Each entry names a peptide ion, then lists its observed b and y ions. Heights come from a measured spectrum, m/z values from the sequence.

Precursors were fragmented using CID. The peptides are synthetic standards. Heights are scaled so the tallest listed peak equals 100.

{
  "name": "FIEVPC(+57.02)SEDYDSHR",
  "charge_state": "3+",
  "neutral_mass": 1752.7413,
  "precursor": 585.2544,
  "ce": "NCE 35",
  "msms": [[175.119, 1, "y1"], [200.109, 1, "y3++"], [257.622, 1, "y4++"], [261.160, 24, "b2"], [312.178, 1, "y2"], [339.154, 1, "y5++"], [390.202, 12, "b3"], [399.210, 1, "y3"], [461.188, 4, "y7++"], [489.271, 10, "b4"], [504.704, 1, "y8++"], [514.237, 1, "y4"], [633.246, 59, "y10++"], [677.300, 2, "y5"], [682.780, 20, "y11++"], [747.302, 100, "y12++"], [790.322, 1, "b13++"], [792.327, 1, "y6"], [803.844, 10, "y13++"], [833.386, 1, "b7"], [921.370, 1, "y7"], [962.429, 1, "b8"], [1008.402, 1, "y8"], [1077.456, 1, "b9"], [1168.432, 1, "y9"], [1240.519, 1, "b10"], [1265.485, 1, "y10"], [1355.546, 1, "b11"], [1364.554, 1, "y11"], [1442.578, 1, "b12"]]
}

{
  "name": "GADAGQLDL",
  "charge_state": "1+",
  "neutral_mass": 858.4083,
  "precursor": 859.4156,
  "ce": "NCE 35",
  "msms": [[244.093, 1, "b3"], [247.129, 1, "y2"], [315.130, 2, "b4"], [360.213, 2, "y3"], [372.151, 6, "b5"], [488.271, 5, "y4"], [500.210, 30, "b6"], [545.293, 10, "y5"], [613.294, 90, "b7"], [616.330, 12, "y6"], [728.321, 100, "b8"], [731.357, 17, "y7"], [802.394, 1, "y8"]]
}

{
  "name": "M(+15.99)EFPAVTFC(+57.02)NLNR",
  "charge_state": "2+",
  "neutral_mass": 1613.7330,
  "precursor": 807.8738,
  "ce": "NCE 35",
  "msms": [[277.085, 8, "b2"], [289.162, 2, "y2"], [402.246, 2, "y3"], [412.198, 1, "y6++"], [424.154, 41, "b3"], [512.256, 1, "y8++"], [516.289, 4, "y4"], [521.206, 1, "b4"], [592.244, 5, "b5"], [596.301, 9, "y10++"], [669.835, 23, "y11++"], [676.320, 11, "y5"], [691.312, 22, "b6"], [734.356, 1, "y12++"], [792.360, 8, "b7"], [823.388, 14, "y6"], [924.436, 51, "y7"], [939.428, 4, "b8"], [1023.504, 12, "y8"], [1094.541, 3, "y9"], [1099.459, 2, "b9"], [1191.594, 100, "y10"], [1213.502, 1, "b10"], [1326.586, 3, "b11"], [1338.662, 8, "y11"], [1440.629, 2, "b12"], [1467.705, 1, "y12"]]
}